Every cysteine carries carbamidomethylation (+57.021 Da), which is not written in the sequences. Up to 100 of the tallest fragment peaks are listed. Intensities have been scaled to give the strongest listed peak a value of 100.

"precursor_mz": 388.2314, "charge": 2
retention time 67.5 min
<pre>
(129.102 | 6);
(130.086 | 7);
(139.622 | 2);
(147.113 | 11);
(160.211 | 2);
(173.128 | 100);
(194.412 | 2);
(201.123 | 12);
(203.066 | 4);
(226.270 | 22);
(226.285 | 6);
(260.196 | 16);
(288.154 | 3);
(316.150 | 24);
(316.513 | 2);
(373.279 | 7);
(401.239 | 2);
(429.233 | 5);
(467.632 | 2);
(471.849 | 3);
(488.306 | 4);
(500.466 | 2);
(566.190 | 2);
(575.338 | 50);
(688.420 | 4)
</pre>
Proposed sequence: SLSDILK, probability 99%
Modified residues: none
Formula: C34H62N8O12
Calculated mass: 774.4487 Da
Bonds covered: 6 of 6
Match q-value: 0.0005
Neutral mass: 774.448 Da
Order not fixed by the main ion series: none
Peak assignments:
| m/z | ion |
|---|---|
| 129.10 | y_1-H2O |
| 130.09 | y_1-NH3 |
| 147.11 | y_1 |
| 173.13 | a_2 |
| 201.12 | b_2 |
| 203.07 | SD internal |
| 260.20 | y_2 |
| 288.15 | b_3 |
| 316.15 | LSD internal |
| 373.28 | y_3 |
| 429.23 | LSDI internal |
| 488.31 | y_4 |
| 575.34 | y_5 |
| 688.42 | y_6 |

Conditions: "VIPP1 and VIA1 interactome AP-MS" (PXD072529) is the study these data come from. Organisms in this study: Synechocystis sp. PCC 6803 and Chlamydomonas reinhardtii. The sample: extract: co-immunoprecipitation eluate, in-gel trypsin digest. Digested with trypsin. Acquired with HCD fragmentation.